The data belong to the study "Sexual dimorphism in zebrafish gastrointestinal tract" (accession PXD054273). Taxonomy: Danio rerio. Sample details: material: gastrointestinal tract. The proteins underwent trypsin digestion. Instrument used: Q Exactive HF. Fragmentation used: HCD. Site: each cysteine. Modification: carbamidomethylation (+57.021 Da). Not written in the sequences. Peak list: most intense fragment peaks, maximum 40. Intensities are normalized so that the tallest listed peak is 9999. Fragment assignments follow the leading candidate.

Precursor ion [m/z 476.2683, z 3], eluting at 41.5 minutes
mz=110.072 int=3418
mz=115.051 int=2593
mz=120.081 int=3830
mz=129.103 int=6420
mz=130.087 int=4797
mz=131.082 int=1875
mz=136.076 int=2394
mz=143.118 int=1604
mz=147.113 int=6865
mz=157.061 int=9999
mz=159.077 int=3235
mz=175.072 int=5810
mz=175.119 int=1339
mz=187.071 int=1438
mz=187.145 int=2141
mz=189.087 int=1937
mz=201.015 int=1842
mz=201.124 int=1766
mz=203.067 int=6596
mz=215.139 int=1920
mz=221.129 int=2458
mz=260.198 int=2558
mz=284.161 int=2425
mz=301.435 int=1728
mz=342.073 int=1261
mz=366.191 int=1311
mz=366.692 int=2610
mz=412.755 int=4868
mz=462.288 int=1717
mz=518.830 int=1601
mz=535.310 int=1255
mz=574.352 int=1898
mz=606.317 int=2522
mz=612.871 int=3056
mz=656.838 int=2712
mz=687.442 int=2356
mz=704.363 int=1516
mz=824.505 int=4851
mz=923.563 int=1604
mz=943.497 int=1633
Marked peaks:
110.072,imm. H
129.103,y1-18
130.087,y1-17
147.113,y1
175.072,a2
187.145,int. TL-28
189.087,int. ST
201.124,int. TV
203.067,b2
215.139,int. TL
260.198,y2
412.755,y7^2
462.288,y8^2
518.830,y9^2
574.352,y5
612.871,y11^2
687.442,y6
824.505,y7
923.563,y8
Leading candidate: SDSTLVHINTVIK
Conf.: 0.99
Molecular formula: C62H107N17O21; Mass error: +0.2 ppm; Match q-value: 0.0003; Protein's organism: Danio rerio; Observed mass: 1425.783 Da; Termini: one end was not made by the enzyme; Order taken from the database: S1-D2, S3-T4, N9-V11